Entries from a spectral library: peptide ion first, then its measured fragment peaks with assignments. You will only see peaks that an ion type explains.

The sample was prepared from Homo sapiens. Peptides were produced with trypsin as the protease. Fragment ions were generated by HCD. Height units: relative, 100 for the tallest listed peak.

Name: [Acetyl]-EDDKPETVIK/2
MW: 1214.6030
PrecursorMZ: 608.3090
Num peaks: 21
129.102 100 y1-H2O+
130.086 41 y1-NH3+
144.066 14 a1+
147.113 76 y1+
242.187 7 y2-H2O+
259.093 5 a2+
260.197 32 y2+
269.077 13 b2-H2O+
287.089 4 b2+
310.141 8 internal PET-H2O
328.151 19 internal PET
359.266 9 y3+
384.107 4 b3-H2O+
402.117 4 b3+
407.758 7 y7++
427.218 29 internal PETV
460.313 12 y4+
465.274 4 y8++
512.206 7 b4-H2O+
589.366 4 y5+
599.315 18 p-H2O++
Est. probability: 99%